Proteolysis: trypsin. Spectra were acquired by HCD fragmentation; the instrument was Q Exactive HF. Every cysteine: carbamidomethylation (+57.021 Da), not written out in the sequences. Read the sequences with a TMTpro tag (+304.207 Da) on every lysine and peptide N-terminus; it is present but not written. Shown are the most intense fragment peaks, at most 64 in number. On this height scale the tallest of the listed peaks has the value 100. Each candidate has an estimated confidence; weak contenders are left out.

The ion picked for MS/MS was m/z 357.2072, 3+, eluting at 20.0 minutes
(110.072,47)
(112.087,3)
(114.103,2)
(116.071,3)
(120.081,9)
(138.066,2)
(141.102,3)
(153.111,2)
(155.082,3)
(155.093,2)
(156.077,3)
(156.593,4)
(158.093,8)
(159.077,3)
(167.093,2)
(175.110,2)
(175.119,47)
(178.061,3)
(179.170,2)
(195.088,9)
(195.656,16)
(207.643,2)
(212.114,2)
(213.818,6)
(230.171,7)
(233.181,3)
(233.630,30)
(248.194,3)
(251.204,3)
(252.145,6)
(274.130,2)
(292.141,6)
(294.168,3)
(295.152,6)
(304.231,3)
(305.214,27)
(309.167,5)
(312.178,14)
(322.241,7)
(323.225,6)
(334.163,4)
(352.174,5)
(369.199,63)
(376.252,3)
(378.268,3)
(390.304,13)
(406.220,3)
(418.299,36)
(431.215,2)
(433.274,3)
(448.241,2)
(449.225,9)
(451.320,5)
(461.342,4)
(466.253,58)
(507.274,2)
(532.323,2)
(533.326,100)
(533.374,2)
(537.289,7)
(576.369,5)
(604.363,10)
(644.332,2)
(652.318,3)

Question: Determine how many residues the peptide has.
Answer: Peptide length = 7 residues.

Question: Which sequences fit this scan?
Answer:
#1 IDAPGHR (99%)

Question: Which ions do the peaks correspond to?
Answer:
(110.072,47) H immonium
(112.087,3) R-NH3 immonium
(114.103,2) ?
(116.071,3) ?
(120.081,9) ?
(138.066,2) ?
(141.102,3) ?
(153.111,2) ?
(155.082,3) int. PG
(155.093,2) ?
(156.077,3) ?
(156.593,4) y(2)^2+
(158.093,8) y(1)-NH3
(159.077,3) ?
(167.093,2) int. GH-CO
(175.110,2) ?
(175.119,47) y(1)
(178.061,3) ?
(179.170,2) ?
(195.088,9) int. GH
(195.656,16) ?
(207.643,2) ?
(212.114,2) ?
(213.818,6) ?
(230.171,7) ?
(233.181,3) ?
(233.630,30) y(4)^2+
(248.194,3) ?
(251.204,3) ?
(252.145,6) ?
(274.130,2) ?
(292.141,6) int. PGH
(294.168,3) y(2)-H2O
(295.152,6) y(2)-NH3
(304.231,3) ?
(305.214,27) whole tag
(309.167,5) ?
(312.178,14) y(2)
(322.241,7) ?
(323.225,6) ?
(334.163,4) ?
(352.174,5) y(3)-NH3
(369.199,63) y(3)
(376.252,3) ?
(378.268,3) ?
(390.304,13) a(1)
(406.220,3) ?
(418.299,36) b(1)
(431.215,2) ?
(433.274,3) ?
(448.241,2) y(4)-H2O
(449.225,9) y(4)-NH3
(451.320,5) ?
(461.342,4) ?
(466.253,58) y(4)
(507.274,2) ?
(532.323,2) ?
(533.326,100) b(2)
(533.374,2) ?
(537.289,7) y(5)
(576.369,5) a(3)
(604.363,10) b(3)
(644.332,2) ?
(652.318,3) y(6)

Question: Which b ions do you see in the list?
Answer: b1, b2 and b3.

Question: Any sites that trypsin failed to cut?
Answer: No.

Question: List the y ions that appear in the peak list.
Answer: y1, y2, y3, y4, y5 and y6.